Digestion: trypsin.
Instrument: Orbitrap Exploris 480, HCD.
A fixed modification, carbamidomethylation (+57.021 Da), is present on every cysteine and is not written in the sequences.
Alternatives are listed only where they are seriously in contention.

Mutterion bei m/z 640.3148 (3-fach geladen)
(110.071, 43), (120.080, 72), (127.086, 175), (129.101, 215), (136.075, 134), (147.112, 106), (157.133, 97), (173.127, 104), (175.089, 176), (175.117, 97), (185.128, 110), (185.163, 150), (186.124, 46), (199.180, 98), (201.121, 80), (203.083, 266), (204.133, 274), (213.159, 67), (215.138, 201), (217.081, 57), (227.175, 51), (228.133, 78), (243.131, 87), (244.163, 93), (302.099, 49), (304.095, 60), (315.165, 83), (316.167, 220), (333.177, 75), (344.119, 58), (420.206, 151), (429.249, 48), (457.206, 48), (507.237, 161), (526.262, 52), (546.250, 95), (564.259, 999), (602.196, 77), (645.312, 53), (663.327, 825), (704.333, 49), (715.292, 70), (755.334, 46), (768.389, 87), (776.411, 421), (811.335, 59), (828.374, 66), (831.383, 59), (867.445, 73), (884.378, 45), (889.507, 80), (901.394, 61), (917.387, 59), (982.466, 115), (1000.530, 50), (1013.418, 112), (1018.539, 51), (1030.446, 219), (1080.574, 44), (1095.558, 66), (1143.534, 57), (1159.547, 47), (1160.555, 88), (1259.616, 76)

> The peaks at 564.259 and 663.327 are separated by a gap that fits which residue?
gap=99.068; residue=valine (V); residue mass=99.068

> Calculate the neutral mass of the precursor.
1917.923 Da, found by subtracting 1.00728 from the m/z and multiplying the difference by 3.

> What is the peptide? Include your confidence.
- AMILNNDEEIIVGSSEGK - 99%

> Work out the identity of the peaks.
- 147.11: y1
- 204.13: y2
- 333.18: y3
- 420.21: y4
- 507.24: y5
- 564.26: y6
- 663.33: y7
- 776.41: y8
- 1018.54: y10
- 203.08: b2
- 316.17: b3
- 429.25: b4
- 901.39: b8
- 1030.45: b9
- 1143.53: b10
- 129.10: y1-H2O
- 186.12: y2-H2O
- 315.17: y3-H2O
- 546.25: y6-H2O
- 645.31: y7-H2O
- 1000.53: y10-H2O
- 526.26: b5-NH3
- 755.33: b7-NH3
- 884.38: b8-NH3
- 1013.42: b9-NH3
- 175.09: a2
- 185.16: internal IV-CO
- 199.18: internal IL-CO
- 213.16: internal IV
- 215.14: internal EI-CO
- 217.08: internal SE
- 227.18: internal IL
- 228.13: internal LN
- 243.13: internal EI
- 344.12: internal NND